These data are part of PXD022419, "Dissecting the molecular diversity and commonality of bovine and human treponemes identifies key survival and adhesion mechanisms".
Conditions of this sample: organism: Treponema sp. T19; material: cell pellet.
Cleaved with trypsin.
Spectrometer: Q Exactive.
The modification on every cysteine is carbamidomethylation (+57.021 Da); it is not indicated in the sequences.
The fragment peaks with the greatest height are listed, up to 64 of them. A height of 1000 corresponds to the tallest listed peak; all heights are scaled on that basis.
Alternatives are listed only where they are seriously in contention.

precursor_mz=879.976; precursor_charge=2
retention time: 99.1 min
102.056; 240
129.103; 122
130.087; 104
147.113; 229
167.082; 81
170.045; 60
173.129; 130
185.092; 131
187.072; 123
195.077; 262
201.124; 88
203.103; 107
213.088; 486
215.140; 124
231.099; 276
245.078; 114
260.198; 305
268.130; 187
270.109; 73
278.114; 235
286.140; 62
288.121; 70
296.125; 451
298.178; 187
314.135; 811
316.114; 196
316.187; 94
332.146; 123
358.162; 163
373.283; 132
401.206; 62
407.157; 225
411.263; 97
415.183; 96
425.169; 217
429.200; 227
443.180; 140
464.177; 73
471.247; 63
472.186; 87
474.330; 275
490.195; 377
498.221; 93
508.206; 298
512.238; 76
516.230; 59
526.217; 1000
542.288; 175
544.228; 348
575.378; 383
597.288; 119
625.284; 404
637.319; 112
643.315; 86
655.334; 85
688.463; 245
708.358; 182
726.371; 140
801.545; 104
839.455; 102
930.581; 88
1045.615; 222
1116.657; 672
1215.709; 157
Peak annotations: 102.056 imm(E), 129.103 y1-H2O, 130.087 y1-NH3, 147.113 y1, 173.129 internal TV-CO, 185.092 a2, 187.072 internal AD, 195.077 b2-H2O, 201.124 internal TV, 203.103 internal TT, 213.088 b2, 215.140 internal LT, 231.099 internal TE, 245.078 internal DE, 260.198 y2, 286.140 a3, 296.125 b3-H2O, 298.178 internal LTT-H2O, 314.135 b3, 316.114 internal ADE, 316.187 internal LTT, 332.146 internal TTE, 358.162 internal DEI, 373.283 y3, 401.206 internal ETVA, 415.183 a4, 425.169 b4-H2O, 429.200 internal ADEI, 443.180 b4, 471.247 internal DEIL, 474.330 y4, 516.230 a5, 526.217 b5-H2O, 544.228 b5, 575.378 y5, 625.284 b6-H2O, 688.463 y6, 801.545 y7, 930.581 y8, 1045.615 y9, 1116.657 y10
Putative peptide: [Gln->pyro-Glu]-QTTETVADEILTTILK
How sure: near certain, 99%
Formula: C77H131N17O29 | Cleavages seen: 14 of 15 | From protein: SH3b domain-containing protein (HMPREF9195_01378, A0AA87NLI9) | Protein positions: 188-203 | Observed mass: 1757.937 Da | Residues the ladder does not order: Q1-T2